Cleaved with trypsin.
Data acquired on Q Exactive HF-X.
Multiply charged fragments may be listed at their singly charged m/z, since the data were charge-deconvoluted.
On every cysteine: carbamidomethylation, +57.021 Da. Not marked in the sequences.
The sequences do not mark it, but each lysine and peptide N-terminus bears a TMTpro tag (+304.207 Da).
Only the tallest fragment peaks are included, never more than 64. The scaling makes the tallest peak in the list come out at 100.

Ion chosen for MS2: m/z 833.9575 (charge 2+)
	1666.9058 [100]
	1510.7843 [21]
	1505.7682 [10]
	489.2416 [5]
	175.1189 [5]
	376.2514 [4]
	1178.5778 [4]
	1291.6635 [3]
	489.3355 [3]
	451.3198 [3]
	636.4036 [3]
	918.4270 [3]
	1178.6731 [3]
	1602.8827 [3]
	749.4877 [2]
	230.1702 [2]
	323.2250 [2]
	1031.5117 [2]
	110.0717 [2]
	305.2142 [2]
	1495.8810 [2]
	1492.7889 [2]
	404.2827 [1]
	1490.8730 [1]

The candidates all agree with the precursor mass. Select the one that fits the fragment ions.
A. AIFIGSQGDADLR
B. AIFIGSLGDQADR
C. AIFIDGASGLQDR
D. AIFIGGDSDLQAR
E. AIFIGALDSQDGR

The answer is B. b and y ions matched to peaks: 10 for A, 12 for B, 10 for C, 10 for D and 10 for E.

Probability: 99%
Identified fragments: y1 at 175.12, tag ion at 305.21, b1 at 376.25, y4 at 489.24, b2 at 489.34, b3 at 636.40, b4 at 749.49, y9 at 918.43, y10 at 1031.51, y11 at 1178.58, b9 at 1178.67, y12 at 1291.66, b12 at 1492.79, precursor at 1666.91